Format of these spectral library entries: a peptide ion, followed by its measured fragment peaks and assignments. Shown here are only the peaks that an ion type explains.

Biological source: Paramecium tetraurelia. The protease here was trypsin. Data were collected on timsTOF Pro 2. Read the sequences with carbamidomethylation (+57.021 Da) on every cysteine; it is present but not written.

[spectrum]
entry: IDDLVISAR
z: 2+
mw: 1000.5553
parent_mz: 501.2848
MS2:
72.081 = 22 "immonium V",
86.097 = 100 "immonium L/I",
175.119 = 11 "y1",
201.124 = 20 "a2",
229.118 = 13 "b2",
333.189 = 5 "y3",
344.145 = 29 "b3",
446.270 = 27 "y4",
545.340 = 29 "y5",
658.420 = 7 "y6",
773.444 = 31 "y7",
888.472 = 20 "y8"
How sure: confident, 99%

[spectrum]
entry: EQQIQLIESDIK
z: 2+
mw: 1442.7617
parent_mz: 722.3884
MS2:
101.071 = 25 "immonium Q",
102.055 = 4 "a1",
129.102 = 4 "y1-H2O",
130.085 = 3 "y1-NH3",
147.112 = 14 "y1",
214.153 = 15 "int. QI-CO",
240.097 = 55 "b2-H2O",
241.079 = 4 "b2-NH3",
242.149 = 15 "int. QI",
257.123 = 11 "int. QQ",
258.107 = 18 "b2",
260.196 = 22 "y2",
355.231 = 4 "int. IQL",
368.154 = 100 "b3-H2O",
375.221 = 3 "y3",
386.165 = 20 "b3",
445.190 = 10 "int. IESD",
462.253 = 29 "y4",
481.239 = 20 "b4-H2O",
591.295 = 40 "y5",
609.289 = 4 "b5-H2O",
704.375 = 53 "y6",
817.461 = 67 "y7",
927.505 = 12 "y8-H2O",
928.493 = 51 "y8-NH3",
945.522 = 83 "y8",
1058.599 = 32 "y9",
1169.633 = 5 "y10-NH3"
How sure: confident, 99%